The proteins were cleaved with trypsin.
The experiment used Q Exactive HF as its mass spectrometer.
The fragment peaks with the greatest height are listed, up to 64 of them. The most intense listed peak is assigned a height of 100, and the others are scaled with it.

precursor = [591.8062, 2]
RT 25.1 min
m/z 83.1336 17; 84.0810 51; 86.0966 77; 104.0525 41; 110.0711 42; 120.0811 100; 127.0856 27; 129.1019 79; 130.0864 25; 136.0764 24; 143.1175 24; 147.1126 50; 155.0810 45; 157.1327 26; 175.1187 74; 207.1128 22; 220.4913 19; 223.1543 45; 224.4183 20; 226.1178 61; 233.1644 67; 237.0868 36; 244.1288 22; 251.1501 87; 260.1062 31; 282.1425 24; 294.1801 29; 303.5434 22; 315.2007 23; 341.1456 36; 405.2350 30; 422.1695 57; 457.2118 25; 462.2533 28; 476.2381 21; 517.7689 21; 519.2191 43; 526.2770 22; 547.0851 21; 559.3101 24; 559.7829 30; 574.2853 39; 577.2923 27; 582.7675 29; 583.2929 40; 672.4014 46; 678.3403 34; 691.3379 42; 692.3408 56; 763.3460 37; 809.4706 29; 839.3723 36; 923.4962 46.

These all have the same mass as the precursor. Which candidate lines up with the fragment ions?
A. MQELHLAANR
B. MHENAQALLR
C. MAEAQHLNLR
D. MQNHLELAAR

D, peptide MQNHLELAAR.

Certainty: 99%
Assignments: 175.1187 -> y1; 559.3101 -> y5; 672.4014 -> y6; 809.4706 -> y7; 405.2350 -> y7^2; 923.4962 -> y8; 462.2533 -> y8^2; 526.2770 -> y9^2; 260.1062 -> b2; 517.7689 -> y9-NH3^2; 583.2929 -> precursor-NH3^2; 86.0966 -> Imm-L/I; 104.0525 -> Imm-M; 110.0711 -> Imm-H